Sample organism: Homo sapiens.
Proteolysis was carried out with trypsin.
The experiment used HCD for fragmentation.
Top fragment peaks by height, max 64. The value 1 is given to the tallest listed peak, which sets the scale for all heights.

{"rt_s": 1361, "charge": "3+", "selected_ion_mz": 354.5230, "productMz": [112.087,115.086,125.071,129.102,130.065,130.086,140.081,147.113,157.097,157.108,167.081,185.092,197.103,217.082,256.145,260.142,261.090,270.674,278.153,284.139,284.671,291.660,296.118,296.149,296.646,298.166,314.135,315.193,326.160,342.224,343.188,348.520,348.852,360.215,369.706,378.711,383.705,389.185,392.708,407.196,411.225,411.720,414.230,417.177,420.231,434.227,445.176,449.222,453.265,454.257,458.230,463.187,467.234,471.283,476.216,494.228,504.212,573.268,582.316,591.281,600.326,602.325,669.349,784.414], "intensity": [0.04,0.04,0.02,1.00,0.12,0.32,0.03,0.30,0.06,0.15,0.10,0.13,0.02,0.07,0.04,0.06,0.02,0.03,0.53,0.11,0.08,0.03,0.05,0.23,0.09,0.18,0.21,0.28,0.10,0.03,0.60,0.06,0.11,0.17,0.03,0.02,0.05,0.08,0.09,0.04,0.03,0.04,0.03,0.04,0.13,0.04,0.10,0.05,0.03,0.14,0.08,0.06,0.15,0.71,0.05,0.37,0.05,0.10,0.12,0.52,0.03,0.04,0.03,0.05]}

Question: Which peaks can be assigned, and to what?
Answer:
m/z 147.113: y1 +K
m/z 278.153: y2 +M
m/z 407.196: y3 +E
m/z 494.228: y4 +S
m/z 591.281: y5 +P
m/z 343.188: b2 +RW
m/z 471.283: b3 +K
m/z 284.671: b4^2+ +P
m/z 784.414: b6 +SE
m/z 392.708: b6^2+
m/z 458.230: b7^2+ +M
m/z 129.102: y1-18
m/z 130.086: y1-17
m/z 260.142: y2-18
m/z 389.185: y3-18
m/z 476.216: y4-18
m/z 573.268: y5-18
m/z 326.160: b2-17
m/z 454.257: b3-17
m/z 383.705: b6-18^2+
m/z 449.222: b7-18^2+
m/z 315.193: a2
m/z 348.520: precursor-18^3+
m/z 348.852: precursor-17^3+
m/z 157.097: int. PS-28
m/z 167.081: int. PS-18
m/z 185.092: int. PS
m/z 217.082: int. SE
m/z 261.090: int. EM
m/z 314.135: int. PSE
m/z 445.176: int. PSEM
m/z 112.087: Imm-R-17

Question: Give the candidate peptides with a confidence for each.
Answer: RWKPSEMK, 99%

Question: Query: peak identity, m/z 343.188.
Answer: m/z 343.188, ion b2, the first 2 residues (RW), charge 1+.

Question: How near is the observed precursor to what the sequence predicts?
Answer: The calculated m/z is 354.5235, so the error is -1.5 ppm.

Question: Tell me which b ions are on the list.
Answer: b2, b3, b4, b6 and b7.